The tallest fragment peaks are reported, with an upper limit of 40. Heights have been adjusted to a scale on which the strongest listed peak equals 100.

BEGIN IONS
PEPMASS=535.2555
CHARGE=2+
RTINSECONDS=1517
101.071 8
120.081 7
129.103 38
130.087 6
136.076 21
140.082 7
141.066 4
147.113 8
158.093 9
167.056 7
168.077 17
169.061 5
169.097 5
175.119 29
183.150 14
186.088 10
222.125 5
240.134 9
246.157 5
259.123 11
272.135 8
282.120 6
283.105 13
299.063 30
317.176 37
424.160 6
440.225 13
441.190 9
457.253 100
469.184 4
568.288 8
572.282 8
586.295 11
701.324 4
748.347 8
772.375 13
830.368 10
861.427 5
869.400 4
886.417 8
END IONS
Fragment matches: 175.119 = y1; 136.076 = Imm-Y; 830.368 = y6; 240.134 = b2; 158.093 = y1-NH3; 572.282 = y4; 101.071 = Imm-Q; 246.157 = y2; 222.125 = b2-H2O; 701.324 = y5
Best hit: [-17.0265]-QKEEYYAR [firm]
Share of listed intensity explained: 20% | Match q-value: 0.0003 | Measured neutral mass: 1068.496 Da | Stretches of unproven order: Q1-K2

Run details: Experimental condition: material: cell pellet. Digestion: trypsin. Instrument of acquisition: Q Exactive.